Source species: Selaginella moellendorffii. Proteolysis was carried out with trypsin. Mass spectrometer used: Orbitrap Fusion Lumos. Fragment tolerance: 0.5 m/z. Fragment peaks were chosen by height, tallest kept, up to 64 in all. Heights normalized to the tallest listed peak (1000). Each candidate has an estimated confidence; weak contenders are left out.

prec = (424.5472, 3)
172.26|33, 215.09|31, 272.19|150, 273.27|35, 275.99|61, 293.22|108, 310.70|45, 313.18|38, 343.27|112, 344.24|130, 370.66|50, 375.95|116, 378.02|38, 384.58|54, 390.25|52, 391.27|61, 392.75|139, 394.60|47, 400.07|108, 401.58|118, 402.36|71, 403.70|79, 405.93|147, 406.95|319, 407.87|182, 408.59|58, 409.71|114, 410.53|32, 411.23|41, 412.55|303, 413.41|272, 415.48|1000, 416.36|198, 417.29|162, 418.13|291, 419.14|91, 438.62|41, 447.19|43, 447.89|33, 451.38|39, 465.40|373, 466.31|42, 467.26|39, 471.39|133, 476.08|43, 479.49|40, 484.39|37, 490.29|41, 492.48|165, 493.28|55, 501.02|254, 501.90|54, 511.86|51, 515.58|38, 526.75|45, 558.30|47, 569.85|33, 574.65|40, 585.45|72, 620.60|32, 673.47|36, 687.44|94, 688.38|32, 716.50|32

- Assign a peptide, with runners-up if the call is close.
  RPGSTGMNQAPR 99%

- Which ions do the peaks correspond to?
  y2	272.19
b3-H2O or y5^2+	293.22
y3	343.27
b7^2+	344.24
b8^2+	401.58
b9^2+	465.40
y4	471.39
b10^2+ or y10-H2O^2+	501.02
y5	585.45
b7	687.44
b7 M+1	688.38
y6	716.50

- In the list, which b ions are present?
  b7, b8 and b9.

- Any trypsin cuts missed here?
  Count: 0.